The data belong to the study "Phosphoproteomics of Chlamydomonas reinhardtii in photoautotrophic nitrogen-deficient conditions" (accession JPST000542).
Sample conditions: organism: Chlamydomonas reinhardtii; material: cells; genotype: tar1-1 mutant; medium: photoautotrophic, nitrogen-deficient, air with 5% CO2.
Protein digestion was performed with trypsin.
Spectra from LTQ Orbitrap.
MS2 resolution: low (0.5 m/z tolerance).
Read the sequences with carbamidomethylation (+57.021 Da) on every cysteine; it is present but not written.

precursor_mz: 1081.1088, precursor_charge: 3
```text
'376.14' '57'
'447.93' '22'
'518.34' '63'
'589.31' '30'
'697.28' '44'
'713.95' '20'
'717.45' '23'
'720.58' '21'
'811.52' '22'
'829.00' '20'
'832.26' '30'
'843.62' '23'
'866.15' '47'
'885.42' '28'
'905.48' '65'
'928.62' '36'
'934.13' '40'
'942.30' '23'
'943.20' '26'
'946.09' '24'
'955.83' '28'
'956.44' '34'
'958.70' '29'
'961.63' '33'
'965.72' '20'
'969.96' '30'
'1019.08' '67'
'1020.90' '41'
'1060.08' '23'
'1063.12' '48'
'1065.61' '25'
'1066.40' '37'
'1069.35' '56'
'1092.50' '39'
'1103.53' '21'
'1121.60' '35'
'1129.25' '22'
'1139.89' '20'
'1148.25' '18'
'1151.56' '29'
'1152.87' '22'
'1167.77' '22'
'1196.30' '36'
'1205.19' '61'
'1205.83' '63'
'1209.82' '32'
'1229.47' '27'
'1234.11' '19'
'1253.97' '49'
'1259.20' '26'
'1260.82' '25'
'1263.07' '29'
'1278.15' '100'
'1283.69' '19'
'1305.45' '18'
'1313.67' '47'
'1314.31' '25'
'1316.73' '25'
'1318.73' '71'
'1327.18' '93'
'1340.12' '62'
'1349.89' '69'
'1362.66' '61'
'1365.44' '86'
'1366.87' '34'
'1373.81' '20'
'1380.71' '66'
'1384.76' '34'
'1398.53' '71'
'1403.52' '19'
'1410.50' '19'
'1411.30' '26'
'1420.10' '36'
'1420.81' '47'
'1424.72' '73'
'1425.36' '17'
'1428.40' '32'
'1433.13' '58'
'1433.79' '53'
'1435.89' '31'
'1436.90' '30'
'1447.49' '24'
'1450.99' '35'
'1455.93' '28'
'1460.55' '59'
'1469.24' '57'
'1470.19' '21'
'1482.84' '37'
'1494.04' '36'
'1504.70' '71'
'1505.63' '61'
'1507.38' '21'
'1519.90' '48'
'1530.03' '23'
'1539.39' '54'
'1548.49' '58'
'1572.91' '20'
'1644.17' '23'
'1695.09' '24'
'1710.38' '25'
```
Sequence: ALAS[Phospho]QTTHLLDDDESDDEEDEDGAAAAAASK
Probability: 0.35
Runners-up: ALASQTTHLLDDDES[Phospho]DDEEDEDGAAAAAASK, 0.25; ALASQTT[Phospho]HLLDDDESDDEEDEDGAAAAAASK, 0.20; ALASQT[Phospho]THLLDDDESDDEEDEDGAAAAAASK, 0.20
These differ only in where the modification sits.
Interpreted peaks for the first candidate:
1278.15,b24-H3PO4++
1327.18,b24++
1504.70,b29++
1398.53,b26++
1019.08,b18++
905.48,b9-H3PO4 or b17-H3PO4++
518.34,y6
1362.66,b25++
1548.49,b30++
376.14,y4
1469.24,b28++
1433.79,b27++
1313.67,b25-H3PO4++
1420.10,b28-H3PO4++
1494.04,y28++
1384.76,b27-H3PO4++
961.63,y11
589.31,y7
832.26,y10
969.96,b18-H3PO4++
1263.07,b22++
1455.93,b29-H3PO4++
717.45,y9
1410.50,y27++